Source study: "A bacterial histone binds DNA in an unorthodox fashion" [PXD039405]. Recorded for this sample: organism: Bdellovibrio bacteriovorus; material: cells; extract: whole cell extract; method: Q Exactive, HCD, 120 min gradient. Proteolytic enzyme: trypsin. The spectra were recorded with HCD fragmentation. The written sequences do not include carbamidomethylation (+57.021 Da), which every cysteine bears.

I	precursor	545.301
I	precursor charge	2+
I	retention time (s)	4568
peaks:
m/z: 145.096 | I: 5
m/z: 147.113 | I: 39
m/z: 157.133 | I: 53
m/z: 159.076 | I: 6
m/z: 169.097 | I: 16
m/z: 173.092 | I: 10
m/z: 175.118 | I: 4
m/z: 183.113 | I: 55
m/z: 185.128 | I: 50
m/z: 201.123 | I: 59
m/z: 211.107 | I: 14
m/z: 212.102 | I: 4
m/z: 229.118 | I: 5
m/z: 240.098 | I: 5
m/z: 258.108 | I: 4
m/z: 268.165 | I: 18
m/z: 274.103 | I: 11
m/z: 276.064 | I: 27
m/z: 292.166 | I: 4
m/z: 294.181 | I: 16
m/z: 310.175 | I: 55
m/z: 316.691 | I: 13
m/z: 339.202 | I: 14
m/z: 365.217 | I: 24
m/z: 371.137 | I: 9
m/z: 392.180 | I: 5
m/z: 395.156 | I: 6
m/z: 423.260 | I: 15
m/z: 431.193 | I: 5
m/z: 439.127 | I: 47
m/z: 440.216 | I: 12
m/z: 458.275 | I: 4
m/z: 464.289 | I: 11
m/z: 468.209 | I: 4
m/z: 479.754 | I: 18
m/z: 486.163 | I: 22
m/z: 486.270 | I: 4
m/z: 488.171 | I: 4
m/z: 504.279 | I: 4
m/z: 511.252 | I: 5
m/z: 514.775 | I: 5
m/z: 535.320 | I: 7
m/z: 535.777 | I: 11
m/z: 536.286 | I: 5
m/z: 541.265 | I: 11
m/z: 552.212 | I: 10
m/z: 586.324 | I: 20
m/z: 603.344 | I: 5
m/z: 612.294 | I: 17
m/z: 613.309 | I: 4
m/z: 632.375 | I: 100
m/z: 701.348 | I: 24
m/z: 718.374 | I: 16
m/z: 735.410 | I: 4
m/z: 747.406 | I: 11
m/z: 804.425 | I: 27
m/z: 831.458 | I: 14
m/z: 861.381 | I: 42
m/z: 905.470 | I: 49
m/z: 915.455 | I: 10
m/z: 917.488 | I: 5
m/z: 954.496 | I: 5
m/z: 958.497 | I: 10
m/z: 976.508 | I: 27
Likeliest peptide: IATGDPAVAFK 99%
Modifications: none
Monoisotopic mass: 1088.5866 Da
Share of listed intensity explained: 49%
Bonds covered: 10 of 10
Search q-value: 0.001
Peak labels: {"internal AT-CO": 145.096, "y1": 147.113, "a2": 157.133, "internal TG": 159.076, "internal PA": 169.097, "internal AT": 173.092, "b2": 185.128, "y5²⁺": 268.165, "internal TGD": 274.103, "y2": 294.181, "y6²⁺": 316.691, "internal PAVA": 339.202, "y3": 365.217, "b5-H2O": 440.216, "y4": 464.289, "y10-H2O²⁺": 479.754, "internal PAVAF": 486.270, "y5": 535.320, "y6": 632.375, "y7": 747.406, "y8": 804.425, "y9": 905.470, "y10-H2O": 958.497, "y10": 976.508}